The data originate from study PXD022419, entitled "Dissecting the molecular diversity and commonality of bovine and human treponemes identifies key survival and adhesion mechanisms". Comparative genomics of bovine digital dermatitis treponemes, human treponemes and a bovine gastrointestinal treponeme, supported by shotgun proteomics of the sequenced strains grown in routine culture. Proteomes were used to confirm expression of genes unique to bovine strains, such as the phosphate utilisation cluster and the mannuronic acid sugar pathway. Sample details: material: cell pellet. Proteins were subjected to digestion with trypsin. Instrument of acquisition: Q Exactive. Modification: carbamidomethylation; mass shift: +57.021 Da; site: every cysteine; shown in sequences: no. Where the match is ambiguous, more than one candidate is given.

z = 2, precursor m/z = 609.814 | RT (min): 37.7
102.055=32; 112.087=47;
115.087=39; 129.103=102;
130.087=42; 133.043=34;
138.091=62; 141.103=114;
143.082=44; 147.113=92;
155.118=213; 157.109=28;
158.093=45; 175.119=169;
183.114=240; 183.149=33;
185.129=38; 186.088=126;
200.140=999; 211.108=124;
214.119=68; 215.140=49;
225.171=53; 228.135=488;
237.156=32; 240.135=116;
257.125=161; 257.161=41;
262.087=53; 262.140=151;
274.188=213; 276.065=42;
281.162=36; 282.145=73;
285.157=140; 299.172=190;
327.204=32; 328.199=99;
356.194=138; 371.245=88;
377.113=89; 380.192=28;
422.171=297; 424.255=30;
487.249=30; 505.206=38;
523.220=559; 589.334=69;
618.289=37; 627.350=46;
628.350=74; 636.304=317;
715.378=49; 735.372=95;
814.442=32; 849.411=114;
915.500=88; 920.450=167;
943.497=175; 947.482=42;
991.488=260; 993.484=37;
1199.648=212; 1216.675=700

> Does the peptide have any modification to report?
None to report.

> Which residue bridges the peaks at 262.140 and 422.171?
Subtraction gives 160.031, which matches the residue mass of cysteine (C) with carbamidomethylation (160.031).

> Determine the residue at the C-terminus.
Lysine [K].

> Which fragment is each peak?
115.087  internal AA-CO
129.103  y1-H2O
130.087  y1-NH3
133.043  C(cam) immonium
143.082  internal AA
147.113  y1
158.093  internal AN-CO
185.129  internal LA
186.088  internal AN
200.140  a2
211.108  b2-NH3
214.119  internal NV
215.140  internal IT
228.135  b2
257.125  internal AAN
262.087  internal TC
262.140  y2
276.065  internal CD
281.162  b3-H2O
282.145  b3-NH3
285.157  internal ANV
299.172  b3
327.204  internal NVI
356.194  internal AANV
377.113  internal TCD
422.171  y3
505.206  y4-H2O
523.220  y4
618.289  y5-H2O
636.304  y5
735.372  y6
849.411  y7
920.450  y8
991.488  y9

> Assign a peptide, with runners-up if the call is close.
* NLAANVITCDK (very strong)

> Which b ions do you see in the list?
b2 and b3.